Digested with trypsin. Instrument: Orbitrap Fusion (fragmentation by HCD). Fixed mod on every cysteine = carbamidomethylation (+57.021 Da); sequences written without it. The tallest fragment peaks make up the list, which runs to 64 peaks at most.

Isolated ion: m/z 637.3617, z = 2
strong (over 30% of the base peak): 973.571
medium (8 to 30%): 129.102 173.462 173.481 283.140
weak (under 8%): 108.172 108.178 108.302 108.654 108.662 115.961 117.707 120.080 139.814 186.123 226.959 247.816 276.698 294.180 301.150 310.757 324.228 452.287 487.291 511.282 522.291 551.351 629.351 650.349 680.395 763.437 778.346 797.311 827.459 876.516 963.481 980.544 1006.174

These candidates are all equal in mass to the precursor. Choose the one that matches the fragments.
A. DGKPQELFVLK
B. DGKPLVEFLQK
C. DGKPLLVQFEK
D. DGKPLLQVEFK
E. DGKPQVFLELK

The answer is D.

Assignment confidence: near certain
Ion assignments: 973.57: y8 | 129.10: y1-H2O | 283.14: b3-H2O | 487.29: y8²⁺ | 763.44: y6 | 551.35: internal-PLLQV | 876.52: y7 | 680.40: internal-PLLQVE | 301.15: b3 | 186.12: internal-GK | 294.18: y2 | 980.54: b9 | 452.29: internal-PLLQ | 650.35: y5 | 522.29: y4 | 120.08: imm F | 511.28: b5 | 324.23: internal-PLL